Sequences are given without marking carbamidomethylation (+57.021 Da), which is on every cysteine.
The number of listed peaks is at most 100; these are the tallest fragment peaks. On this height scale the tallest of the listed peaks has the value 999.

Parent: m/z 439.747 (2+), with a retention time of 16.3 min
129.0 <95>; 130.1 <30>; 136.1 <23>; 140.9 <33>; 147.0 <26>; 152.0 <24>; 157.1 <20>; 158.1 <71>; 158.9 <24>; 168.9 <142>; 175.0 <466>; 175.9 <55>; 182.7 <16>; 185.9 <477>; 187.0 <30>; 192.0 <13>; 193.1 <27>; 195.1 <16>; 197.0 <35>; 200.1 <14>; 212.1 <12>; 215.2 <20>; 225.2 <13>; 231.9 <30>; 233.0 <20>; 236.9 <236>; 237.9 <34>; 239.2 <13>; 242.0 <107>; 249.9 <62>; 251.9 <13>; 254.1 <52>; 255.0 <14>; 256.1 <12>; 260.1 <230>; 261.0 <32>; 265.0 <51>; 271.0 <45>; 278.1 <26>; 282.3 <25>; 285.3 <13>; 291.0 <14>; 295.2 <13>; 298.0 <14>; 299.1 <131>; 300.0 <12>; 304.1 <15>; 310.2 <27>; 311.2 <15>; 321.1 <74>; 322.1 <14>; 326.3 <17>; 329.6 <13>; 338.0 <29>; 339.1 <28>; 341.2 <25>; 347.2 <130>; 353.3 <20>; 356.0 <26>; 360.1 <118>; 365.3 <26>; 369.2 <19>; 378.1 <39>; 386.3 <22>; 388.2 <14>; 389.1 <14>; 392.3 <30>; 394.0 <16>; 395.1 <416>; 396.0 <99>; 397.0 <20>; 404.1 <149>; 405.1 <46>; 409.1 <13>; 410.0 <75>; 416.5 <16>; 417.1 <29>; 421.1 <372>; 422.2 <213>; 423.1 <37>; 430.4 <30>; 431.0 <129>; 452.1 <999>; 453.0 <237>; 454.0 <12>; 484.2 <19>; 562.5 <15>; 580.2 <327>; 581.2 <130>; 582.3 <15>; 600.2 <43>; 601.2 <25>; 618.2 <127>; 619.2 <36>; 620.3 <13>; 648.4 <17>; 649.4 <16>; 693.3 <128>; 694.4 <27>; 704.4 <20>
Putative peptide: ANLKGYGR
How sure: 99%
Intensity explained: 53%
From protein: Protein translocase subunit SecY (secY, P0AGA4)
Residues: 436-443
Species: Escherichia coli
Ion assignments: 168.9: b2-NH3; 175.0: y1; 185.9: b2; 271.0: a3; 299.1: b3; 347.2: y6^2+; 395.1: y3; 396.0: y3 M+1; 404.1: y7^2+; 452.1: y4; 453.0: y4 M+1; 580.2: y5; 581.2: y5 M+1; 693.3: y6; 694.4: y6 M+1; 704.4: b7

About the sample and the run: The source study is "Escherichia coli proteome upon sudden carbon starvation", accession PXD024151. The sample is from Escherichia coli. Proteins were proteolysed with trypsin. Fragmentation was carried out by CID, with LTQ Orbitrap Elite as the instrument. Low-resolution MS/MS; allow 0.5 m/z on fragment masses.